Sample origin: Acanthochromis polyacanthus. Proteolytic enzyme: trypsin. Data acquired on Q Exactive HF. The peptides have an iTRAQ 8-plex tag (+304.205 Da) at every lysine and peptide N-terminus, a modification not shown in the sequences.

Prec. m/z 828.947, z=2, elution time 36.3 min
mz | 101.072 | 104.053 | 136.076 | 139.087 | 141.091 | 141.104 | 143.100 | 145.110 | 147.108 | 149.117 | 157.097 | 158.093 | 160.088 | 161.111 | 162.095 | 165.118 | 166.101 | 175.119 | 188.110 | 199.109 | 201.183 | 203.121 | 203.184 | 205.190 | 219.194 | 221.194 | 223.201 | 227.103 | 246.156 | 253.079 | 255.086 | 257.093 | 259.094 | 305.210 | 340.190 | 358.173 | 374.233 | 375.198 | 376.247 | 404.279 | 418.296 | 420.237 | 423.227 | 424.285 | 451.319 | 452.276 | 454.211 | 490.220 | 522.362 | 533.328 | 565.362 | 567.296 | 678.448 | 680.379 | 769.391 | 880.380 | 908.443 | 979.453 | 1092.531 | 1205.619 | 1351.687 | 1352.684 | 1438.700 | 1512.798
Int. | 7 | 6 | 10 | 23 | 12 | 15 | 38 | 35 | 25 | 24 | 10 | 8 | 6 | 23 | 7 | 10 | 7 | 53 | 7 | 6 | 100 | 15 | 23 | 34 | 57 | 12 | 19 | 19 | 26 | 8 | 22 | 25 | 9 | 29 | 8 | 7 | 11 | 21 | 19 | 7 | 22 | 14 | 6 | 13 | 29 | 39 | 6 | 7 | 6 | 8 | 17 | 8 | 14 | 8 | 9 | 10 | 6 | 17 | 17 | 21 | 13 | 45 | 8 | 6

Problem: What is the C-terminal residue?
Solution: Arginine (R)

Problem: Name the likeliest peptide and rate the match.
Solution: FLLVNFEDEAR [firm]

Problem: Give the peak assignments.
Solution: 175.12 y1+ | 452.28 b1+ | 305.21 tag ion | 246.16 y2+ | 375.20 y3+ | 1205.62 y10+ | 1092.53 y9+ | 565.36 b2+ | 979.45 y8+ | 678.45 b3+ | 424.29 a1+ | 880.38 y7+ | 158.09 y1-NH3+ | 490.22 y4+ | 358.17 y3-NH3+